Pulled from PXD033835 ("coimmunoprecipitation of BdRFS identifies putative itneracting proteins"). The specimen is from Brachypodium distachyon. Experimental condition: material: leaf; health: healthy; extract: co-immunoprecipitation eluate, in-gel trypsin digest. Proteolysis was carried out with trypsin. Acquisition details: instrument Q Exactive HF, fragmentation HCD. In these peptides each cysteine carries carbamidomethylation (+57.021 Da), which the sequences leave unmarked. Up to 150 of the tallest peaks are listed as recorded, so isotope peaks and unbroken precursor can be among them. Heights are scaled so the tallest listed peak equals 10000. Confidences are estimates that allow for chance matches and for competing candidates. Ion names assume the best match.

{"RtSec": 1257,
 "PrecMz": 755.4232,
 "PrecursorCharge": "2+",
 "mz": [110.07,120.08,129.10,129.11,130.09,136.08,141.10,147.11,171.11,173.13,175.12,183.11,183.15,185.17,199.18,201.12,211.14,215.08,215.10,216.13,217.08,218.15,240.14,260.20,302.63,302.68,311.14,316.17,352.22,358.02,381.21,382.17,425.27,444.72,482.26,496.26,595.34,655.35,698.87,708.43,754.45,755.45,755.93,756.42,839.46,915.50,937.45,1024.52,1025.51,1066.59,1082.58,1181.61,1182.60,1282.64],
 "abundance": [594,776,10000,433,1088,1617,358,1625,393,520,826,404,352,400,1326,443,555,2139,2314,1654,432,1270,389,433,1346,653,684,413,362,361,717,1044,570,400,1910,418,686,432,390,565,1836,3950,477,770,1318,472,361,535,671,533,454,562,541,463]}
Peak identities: 147.11 y1 +K, 218.15 y2 +A, 381.21 y3 +Y, 482.26 y4 +T, 595.34 y5 +I, 708.43 y6 +L, 839.46 y7 +M, 1066.59 y9 +NL, 1181.61 y10 +D, 655.35 y11^2 +K, 698.87 y12^2 +S, 201.12 b2 +IS, 915.50 b8, 129.10 y1-H2O, 130.09 y1-NH3, 183.11 b2-H2O, 173.13 a2, 136.08 Y immonium
Top hit: ISKDNLMLITYAK (prob. 0.99)
Elemental formula: C68H116N16O20S
Calculated monoisotopic mass: 1508.8273 Da
Matched intensity: 45%
Bond coverage: 11 of 12
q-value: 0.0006
Source protein: RRM domain-containing protein (LOC100841222, I1HLM8)
Order not shown by the fragments: N5-L6